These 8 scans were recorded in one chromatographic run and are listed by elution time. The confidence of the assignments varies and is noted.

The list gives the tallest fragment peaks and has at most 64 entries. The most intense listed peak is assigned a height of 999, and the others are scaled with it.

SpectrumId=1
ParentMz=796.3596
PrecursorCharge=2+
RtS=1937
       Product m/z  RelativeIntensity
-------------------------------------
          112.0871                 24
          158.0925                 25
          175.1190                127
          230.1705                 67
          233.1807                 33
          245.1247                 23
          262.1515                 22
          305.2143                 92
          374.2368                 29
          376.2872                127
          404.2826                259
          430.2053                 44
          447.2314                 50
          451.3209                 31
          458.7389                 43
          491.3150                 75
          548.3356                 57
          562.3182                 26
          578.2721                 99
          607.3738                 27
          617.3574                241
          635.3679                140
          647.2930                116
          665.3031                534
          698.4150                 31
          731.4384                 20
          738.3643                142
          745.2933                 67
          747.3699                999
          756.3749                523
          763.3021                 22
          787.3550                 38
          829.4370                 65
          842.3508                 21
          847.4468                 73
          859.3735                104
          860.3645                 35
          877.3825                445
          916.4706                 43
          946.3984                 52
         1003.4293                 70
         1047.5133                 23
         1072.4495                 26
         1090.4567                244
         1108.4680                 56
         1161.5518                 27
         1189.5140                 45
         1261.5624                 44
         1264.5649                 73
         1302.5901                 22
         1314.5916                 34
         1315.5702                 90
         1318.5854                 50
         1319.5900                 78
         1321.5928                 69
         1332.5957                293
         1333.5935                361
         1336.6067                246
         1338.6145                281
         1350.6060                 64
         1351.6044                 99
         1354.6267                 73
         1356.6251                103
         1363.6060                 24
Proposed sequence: [+304.2071]-VSGS[+79.9663]PDSMNASR
Probability correct: 98%
Close rivals: none found
PTMs: a TMTpro tag on the N-terminus and phosphorylation on S4
Intensity explained: 55%
Cleavages seen: 9 of 11
Taxon: Homo sapiens
What each peak is:
112.0871 R-NH3 immonium
158.0925 y1-NH3
175.1190 y1
245.1247 y2-NH3
262.1515 y2
305.2143 whole tag
376.2872 a1
404.2826 b1
430.2053 y4-NH3
447.2314 y4
491.3150 b2
548.3356 b3
578.2721 y5
617.3574 b4-H3PO4
647.2930 y6-H2O
665.3031 y6
747.3699 precursor-H3PO4++
763.3021 y7-NH3
787.3550 precursor-H2O++
829.4370 b6-H3PO4
859.3735 y8-H2O
860.3645 y8-NH3
877.3825 y8
916.4706 b7-H3PO4
946.3984 y9-H3PO4
1003.4293 y10-H3PO4
1047.5133 b8-H3PO4
1090.4567 y11-H3PO4
1161.5518 b9-H3PO4

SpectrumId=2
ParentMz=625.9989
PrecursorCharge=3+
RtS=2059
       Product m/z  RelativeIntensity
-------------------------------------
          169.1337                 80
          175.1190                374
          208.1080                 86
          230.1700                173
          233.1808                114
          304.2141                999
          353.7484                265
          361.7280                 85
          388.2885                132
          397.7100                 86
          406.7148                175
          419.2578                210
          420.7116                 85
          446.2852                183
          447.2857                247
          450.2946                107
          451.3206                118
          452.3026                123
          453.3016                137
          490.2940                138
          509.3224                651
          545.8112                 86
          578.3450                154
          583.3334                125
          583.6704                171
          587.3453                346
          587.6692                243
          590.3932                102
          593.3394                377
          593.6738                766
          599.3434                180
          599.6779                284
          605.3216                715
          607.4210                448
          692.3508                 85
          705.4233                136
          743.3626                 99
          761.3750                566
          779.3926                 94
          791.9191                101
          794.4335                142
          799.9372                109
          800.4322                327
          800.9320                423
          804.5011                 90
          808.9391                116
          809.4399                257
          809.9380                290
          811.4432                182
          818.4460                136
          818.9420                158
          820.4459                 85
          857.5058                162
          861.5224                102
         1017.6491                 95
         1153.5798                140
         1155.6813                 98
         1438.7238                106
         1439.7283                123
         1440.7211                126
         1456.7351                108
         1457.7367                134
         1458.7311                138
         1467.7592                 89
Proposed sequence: [+304.2071]-NADSS[+79.9663]PVVDK[+304.2071]R
Probability correct: 98%
Close rivals: none found
PTMs: a TMTpro tag on the N-terminus, phosphorylation on S5 and a TMTpro tag on K10
Intensity explained: 49%
Cleavages seen: 8 of 10
Taxon: Homo sapiens
What each peak is:
175.1190 y1
304.2141 y2++
361.7280 y3++
419.2578 b1
490.2940 b2
509.3224 y6++
587.3453 y8-H3PO4++
590.3932 y2-NH3
593.3394 precursor-H3PO4+++
593.6738 precursor-H3PO4+++ isotope
605.3216 b3
607.4210 y2
692.3508 b4
705.4233 y3-NH3
761.3750 b5-H3PO4
1439.7283 y10-H2O
1440.7211 y10-H2O isotope
1457.7367 y10
1458.7311 y10 isotope

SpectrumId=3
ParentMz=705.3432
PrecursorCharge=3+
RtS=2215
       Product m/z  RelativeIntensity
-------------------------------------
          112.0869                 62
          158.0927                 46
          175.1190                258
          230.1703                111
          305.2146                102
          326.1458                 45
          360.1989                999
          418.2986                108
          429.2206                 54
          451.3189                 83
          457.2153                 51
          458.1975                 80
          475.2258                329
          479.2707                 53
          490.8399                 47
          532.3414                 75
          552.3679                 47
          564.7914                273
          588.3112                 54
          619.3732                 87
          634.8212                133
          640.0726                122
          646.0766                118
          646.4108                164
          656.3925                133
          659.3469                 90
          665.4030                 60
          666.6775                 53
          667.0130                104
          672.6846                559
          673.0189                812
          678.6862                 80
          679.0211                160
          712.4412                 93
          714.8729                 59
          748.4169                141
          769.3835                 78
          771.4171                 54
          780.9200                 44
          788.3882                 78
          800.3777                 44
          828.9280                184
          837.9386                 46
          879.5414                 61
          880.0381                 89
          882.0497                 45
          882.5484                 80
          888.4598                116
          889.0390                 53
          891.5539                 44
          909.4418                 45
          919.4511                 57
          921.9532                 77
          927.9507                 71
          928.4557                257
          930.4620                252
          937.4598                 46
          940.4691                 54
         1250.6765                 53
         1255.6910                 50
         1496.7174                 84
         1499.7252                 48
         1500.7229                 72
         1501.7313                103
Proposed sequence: [+304.2071]-LNSEASPS[+79.9663]REAIN[+0.9840]GQR
Probability correct: 75%
Close rivals: none found
What each peak is:
112.0869 R-NH3 immonium
158.0927 y1-NH3
175.1190 y1
305.2146 whole tag
360.1989 y3
418.2986 b1
457.2153 y4-H2O
458.1975 y4-NH3
475.2258 y4
532.3414 b2
588.3112 y5
619.3732 b3
634.8212 y12-H3PO4++
659.3469 y6
672.6846 precursor-H3PO4+++
673.0189 precursor-H3PO4+++ isotope
714.8729 b11-H3PO4++
748.4169 b4
771.4171 b12-H3PO4++
788.3882 y7
828.9280 b13-H3PO4++

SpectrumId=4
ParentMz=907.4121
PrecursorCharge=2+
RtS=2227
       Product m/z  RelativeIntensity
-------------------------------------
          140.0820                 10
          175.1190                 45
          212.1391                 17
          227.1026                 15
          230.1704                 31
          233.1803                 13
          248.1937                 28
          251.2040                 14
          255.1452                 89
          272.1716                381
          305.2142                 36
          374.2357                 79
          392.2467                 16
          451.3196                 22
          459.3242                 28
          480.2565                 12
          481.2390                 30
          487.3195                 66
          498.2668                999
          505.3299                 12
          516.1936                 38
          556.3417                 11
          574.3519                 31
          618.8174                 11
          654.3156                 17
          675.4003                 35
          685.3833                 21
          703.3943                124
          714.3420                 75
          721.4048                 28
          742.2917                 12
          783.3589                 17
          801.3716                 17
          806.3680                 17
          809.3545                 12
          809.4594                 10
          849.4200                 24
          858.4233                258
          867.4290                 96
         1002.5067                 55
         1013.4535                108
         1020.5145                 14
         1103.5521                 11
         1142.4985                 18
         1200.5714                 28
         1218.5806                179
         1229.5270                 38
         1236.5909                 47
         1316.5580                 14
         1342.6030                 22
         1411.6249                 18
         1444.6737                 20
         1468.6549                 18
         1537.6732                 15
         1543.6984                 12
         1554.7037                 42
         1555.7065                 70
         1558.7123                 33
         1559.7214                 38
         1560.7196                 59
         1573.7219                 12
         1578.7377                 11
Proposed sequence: [+304.2071]-S[+79.9663]ISEPSDTDPEPR
Probability correct: 95%
Close rivals: none found
PTMs: a TMTpro tag on the N-terminus and phosphorylation on S1
Intensity explained: 74%
Cleavages seen: 8 of 12
Taxon: Homo sapiens
What each peak is:
175.1190 y1
227.1026 internal EP
255.1452 y2-NH3
272.1716 y2
305.2142 whole tag
480.2565 y4-H2O
481.2390 y4-NH3
487.3195 b2-H3PO4
498.2668 y4
516.1936 internal PSDTD
574.3519 b3-H3PO4
654.3156 b3-H2O
703.3943 b4-H3PO4
714.3420 y6
783.3589 b4-H2O
801.3716 b4
858.4233 precursor-H3PO4++
1002.5067 b7-H3PO4
1013.4535 y9
1103.5521 b8-H3PO4
1142.4985 y10
1218.5806 b9-H3PO4
1229.5270 y11
1316.5580 b9
1342.6030 y12
1444.6737 b11-H3PO4

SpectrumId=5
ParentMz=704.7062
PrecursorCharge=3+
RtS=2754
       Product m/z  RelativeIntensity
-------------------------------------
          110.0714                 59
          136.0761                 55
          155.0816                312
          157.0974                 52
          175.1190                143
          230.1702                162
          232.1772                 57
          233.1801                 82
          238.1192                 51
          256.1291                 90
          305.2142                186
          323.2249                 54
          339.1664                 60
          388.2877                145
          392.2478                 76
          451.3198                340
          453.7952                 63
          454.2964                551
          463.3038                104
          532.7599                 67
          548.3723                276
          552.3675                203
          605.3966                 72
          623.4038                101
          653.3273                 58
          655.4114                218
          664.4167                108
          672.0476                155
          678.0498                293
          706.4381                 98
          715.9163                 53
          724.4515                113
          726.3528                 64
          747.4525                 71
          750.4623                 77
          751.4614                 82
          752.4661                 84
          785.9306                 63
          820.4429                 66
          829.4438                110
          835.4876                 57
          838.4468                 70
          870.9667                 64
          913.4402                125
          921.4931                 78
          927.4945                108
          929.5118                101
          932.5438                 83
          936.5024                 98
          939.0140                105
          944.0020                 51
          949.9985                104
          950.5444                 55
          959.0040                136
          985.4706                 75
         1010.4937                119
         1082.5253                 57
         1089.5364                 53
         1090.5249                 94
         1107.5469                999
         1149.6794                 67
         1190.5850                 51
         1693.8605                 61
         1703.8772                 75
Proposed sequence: [+304.2071]-SK[+304.2071]T[+79.9663]PPPYSVYER
Probability correct: 99%
Close rivals: none found
PTMs: a TMTpro tag on the N-terminus, a TMTpro tag on K2 and phosphorylation on T3
Intensity explained: 33%
Cleavages seen: 6 of 11
Taxon: Homo sapiens
What each peak is:
136.0761 Y immonium
175.1190 y1
305.2142 whole tag
392.2478 b1
454.2964 b3-H3PO4++
653.3273 y5
672.0476 precursor-H3PO4+++
913.4402 y7
1010.4937 y8
1089.5364 y9-H2O
1090.5249 y9-NH3
1107.5469 y9
1190.5850 y10-H3PO4

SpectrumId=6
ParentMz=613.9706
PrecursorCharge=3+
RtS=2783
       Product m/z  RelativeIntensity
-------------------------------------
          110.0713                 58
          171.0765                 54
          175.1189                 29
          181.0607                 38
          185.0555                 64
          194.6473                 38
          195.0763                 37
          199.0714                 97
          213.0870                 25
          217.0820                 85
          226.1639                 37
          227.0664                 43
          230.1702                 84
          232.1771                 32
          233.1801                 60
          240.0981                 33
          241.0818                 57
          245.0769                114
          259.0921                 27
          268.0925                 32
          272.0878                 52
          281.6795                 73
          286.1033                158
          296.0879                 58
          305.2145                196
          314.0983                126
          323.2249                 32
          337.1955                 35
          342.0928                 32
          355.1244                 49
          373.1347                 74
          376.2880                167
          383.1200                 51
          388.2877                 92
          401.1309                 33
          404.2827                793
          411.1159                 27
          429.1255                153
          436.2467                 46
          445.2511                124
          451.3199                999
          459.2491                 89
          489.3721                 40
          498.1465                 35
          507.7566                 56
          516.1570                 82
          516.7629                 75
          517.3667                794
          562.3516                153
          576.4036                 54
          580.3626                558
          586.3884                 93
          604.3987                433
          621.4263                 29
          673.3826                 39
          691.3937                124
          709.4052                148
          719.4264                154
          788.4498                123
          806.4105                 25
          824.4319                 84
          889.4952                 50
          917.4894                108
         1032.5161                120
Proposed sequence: [+304.2071]-VLSDS[+79.9663]EDEEK[+304.2071] via the M+1 peak
Probability correct: 99%
Close rivals: none found
PTMs: a TMTpro tag on the N-terminus, phosphorylation on S5 and a TMTpro tag on K10
Intensity explained: 71%
Cleavages seen: 8 of 9
What each peak is:
217.0820 internal ED-CO
226.1639 y1++
227.0664 internal ED-H2O
241.0818 internal EE-H2O
245.0769 internal ED
259.0921 internal EE
281.6795 y2-H2O++
305.2145 whole tag
376.2880 a1
404.2827 b1
451.3199 y1
489.3721 a2
517.3667 b2
562.3516 y2-H2O
576.4036 a3
580.3626 y2
586.3884 b3-H2O
604.3987 b3
691.3937 y3-H2O
709.4052 y3
719.4264 b4
788.4498 b5-H3PO4
824.4319 y4
917.4894 b6-H3PO4
1032.5161 b7-H3PO4

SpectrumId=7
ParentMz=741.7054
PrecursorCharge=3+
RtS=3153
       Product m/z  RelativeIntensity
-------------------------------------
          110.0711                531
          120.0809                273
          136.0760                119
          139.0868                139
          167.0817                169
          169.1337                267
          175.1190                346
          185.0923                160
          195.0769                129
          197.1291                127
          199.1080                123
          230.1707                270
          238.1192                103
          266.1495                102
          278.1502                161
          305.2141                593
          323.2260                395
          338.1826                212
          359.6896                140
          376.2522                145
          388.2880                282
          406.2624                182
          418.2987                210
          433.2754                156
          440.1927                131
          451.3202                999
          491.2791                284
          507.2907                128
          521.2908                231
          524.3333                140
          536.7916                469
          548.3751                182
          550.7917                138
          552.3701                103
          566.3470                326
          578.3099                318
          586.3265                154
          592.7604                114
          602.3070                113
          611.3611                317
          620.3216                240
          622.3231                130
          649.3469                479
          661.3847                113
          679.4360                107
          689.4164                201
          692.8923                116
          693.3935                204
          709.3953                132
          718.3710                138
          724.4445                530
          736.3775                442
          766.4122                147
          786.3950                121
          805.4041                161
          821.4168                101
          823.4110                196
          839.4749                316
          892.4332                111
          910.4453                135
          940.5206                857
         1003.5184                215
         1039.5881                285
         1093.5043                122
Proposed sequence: [+304.2071]-TDGASSSNC[+57.0215]VTDISHLVR
Probability correct: 99%
Close rivals: none found
PTMs: a TMTpro tag on the N-terminus and carbamidomethylation on C9
Intensity explained: 43%
Cleavages seen: 14 of 17
Taxon: Homo sapiens
What each peak is:
110.0711 H immonium
175.1190 y1
305.2141 whole tag
338.1826 internal ISH
406.2624 b1
521.2908 b2
524.3333 y4
578.3099 b3
611.3611 y5
649.3469 b4
718.3710 b5-H2O
724.4445 y6
736.3775 b5
805.4041 b6-H2O
823.4110 b6
839.4749 y7
892.4332 b7-H2O
910.4453 b7
940.5206 y8
1039.5881 y9

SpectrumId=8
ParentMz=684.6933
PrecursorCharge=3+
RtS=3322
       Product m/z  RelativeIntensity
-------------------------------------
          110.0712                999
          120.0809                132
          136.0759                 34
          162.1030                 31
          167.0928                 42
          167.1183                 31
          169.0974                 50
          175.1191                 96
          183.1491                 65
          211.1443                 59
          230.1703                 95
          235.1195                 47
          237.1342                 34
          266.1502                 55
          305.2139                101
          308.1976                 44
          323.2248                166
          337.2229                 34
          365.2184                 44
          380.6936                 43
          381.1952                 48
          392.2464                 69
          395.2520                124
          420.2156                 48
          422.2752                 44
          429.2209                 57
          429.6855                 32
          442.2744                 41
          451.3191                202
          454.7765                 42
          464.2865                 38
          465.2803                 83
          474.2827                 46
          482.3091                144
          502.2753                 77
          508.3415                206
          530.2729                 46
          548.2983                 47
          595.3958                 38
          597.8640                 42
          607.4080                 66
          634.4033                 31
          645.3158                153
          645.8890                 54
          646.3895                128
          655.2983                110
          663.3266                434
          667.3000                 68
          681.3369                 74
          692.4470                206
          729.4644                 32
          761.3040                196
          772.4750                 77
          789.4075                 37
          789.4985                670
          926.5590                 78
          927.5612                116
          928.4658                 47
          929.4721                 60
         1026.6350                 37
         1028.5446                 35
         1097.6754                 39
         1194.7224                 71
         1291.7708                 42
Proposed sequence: [+304.2071]-SSS[+79.9663]DPPAVHPPLPPLR via the M+1 peak
Probability correct: 60%
Close rivals: [+304.2071]-SS[+79.9663]SDPPAVHPPLPPLR via the M+1 peak (35%)
Taxon: Homo sapiens
What each peak is (first sequence):
110.0712 H immonium
169.0974 internal PA
175.1191 y1
183.1491 internal PL-CO
211.1443 internal PL
235.1195 internal HP
237.1342 internal VH
266.1502 internal PPA
305.2139 whole tag
308.1976 internal PPL
365.2184 internal PPAV
392.2464 b1
395.2520 y7++
465.2803 y4-NH3
482.3091 y4
502.2753 internal PPAVH
548.2983 b3-H3PO4
595.3958 y5
645.8890 y12++
646.3895 y12++ isotope
663.3266 b4-H3PO4
692.4470 y6
761.3040 b4
772.4750 y7-NH3
789.4985 y7
926.5590 y8
927.5612 y8 isotope
928.4658 b7-H3PO4
929.4721 b7-H3PO4 isotope

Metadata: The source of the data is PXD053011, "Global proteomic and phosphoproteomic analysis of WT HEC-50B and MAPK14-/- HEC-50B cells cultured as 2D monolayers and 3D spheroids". The biological material was derived from Homo sapiens. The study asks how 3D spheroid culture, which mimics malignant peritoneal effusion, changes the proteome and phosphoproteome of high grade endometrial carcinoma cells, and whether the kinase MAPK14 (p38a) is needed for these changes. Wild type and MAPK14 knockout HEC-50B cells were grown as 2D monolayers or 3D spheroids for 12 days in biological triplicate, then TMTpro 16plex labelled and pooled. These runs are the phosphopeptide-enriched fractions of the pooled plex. CSK lysis, reduction/alkylation, LysC/trypsin digestion, TMTpro 16plex labelling, pooling, high pH reversed-phase fractionation, Fe-NTA phosphopeptide enrichment; nanoLC on Aurora C18, 100 min gradient, Orbitrap Exploris 480 turboTMTpro, HCD. Protease used: trypsin. Fragment spectra were generated by HCD and measured on Orbitrap Exploris 480.